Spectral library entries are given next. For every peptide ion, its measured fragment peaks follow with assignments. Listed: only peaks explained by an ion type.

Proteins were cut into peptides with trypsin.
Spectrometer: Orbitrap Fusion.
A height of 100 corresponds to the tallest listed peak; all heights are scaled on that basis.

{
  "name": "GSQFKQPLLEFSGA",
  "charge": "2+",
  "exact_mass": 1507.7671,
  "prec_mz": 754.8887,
  "mz_values": [1128.599, 676.340, 234.108, 999.557, 886.473, 381.176, 833.430, 658.330, 145.060, 565.303, 273.119, 564.804, 363.166, 147.076, 420.187, 500.283, 453.268, 548.285, 324.226, 1275.669],
  "intensity_values": [100, 99, 91, 79, 67, 49, 47, 37, 36, 35, 33, 33, 28, 28, 27, 26, 25, 24, 23, 20],
  "label": ["b10", "b6", "y3", "b9", "b8", "y4", "y8", "b6-H2O", "b2", "b10²⁺ iso1", "b3", "b10²⁺", "y4-H2O", "y2", "b4", "b9²⁺", "int(PLLE)", "b5", "int(PLL)", "b11"]
}
Assignment confidence: very high